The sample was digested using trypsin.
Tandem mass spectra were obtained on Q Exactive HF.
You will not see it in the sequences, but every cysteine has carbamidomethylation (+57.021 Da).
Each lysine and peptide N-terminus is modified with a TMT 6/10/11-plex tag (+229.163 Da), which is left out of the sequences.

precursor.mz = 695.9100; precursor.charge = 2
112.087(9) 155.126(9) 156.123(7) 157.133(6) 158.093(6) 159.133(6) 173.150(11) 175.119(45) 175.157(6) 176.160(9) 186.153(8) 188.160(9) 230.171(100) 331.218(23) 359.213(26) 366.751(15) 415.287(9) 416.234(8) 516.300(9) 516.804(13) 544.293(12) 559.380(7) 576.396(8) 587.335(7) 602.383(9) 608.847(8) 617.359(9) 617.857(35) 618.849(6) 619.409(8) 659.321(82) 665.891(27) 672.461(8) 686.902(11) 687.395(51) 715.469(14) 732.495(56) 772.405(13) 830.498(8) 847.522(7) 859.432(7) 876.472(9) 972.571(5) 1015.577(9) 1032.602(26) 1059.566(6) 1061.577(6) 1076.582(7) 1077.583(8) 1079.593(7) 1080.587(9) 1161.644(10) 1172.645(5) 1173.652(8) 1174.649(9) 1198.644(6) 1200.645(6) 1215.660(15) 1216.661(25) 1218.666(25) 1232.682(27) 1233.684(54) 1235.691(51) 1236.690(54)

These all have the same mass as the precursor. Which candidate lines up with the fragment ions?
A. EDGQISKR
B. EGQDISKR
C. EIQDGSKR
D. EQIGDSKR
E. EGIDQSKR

The answer is B.

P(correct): 99%
Peak labels: 230.171 [whole tag] | 659.321 [b4] | 732.495 [y4] | 687.395 [p-NH3++] | 175.119 [y1] | 1032.602 [y7] | 359.213 [b1] | 331.218 [a1] | 366.751 [y4++] | 715.469 [y4-NH3] | 516.804 [y7++] | 772.405 [b5] | 544.293 [b3] | 686.902 [p-H2O++] | 112.087 [immonium R-NH3] | 602.383 [y3-NH3] | 1015.577 [y7-NH3] | 516.300 [a3] | 830.498 [y5-NH3] | 416.234 [b2] | 608.847 [b7++] | 619.409 [y3] | 859.432 [b6] | 847.522 [y5] | 158.093 [y1-NH3]